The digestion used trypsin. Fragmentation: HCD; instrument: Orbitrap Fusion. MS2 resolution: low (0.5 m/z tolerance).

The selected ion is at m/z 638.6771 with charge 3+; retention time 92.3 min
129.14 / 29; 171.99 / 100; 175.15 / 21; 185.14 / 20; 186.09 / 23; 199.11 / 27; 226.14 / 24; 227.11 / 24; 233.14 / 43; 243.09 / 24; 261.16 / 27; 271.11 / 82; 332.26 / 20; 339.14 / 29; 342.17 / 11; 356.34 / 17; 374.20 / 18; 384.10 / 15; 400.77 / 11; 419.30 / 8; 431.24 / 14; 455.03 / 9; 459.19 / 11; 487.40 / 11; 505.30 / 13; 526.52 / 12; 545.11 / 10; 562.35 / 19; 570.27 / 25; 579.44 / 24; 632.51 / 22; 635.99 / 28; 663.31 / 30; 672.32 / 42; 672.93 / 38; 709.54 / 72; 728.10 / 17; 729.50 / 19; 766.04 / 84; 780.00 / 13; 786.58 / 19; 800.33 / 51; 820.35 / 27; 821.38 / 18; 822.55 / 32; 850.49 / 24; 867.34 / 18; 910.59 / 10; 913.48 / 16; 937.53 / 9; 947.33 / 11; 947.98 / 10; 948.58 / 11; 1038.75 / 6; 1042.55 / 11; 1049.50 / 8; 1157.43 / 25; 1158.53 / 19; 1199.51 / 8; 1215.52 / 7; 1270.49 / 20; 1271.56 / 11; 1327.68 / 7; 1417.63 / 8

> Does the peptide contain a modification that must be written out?
Nope.

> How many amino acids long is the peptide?
Length: 18 residues.

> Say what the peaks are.
y_5 431.24
y_6 562.35
y_7 663.31
y_8 800.33
y_8²⁺ 400.77
y_9 913.48
y_10 1042.55
y_11 1157.43
y_11²⁺ 579.44
y_12 1270.49
y_12²⁺ 635.99
y_13 1417.63
y_13²⁺ 709.54
y_14²⁺ 766.04
y_15²⁺ 822.55
b_2 171.99
b_3 271.11
b_4 384.10
b_15²⁺ 820.35
y_2-H2O 186.09
y_11-H2O²⁺ 570.27
a_3 243.09
y_4 or y_7²⁺ 332.26
y_11 isotope 1158.53
y_12 isotope 1271.56

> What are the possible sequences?
GNVILFIDELHTMVGAGK
Match probability: 99%

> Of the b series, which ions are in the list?
b2, b3, b4 and b15.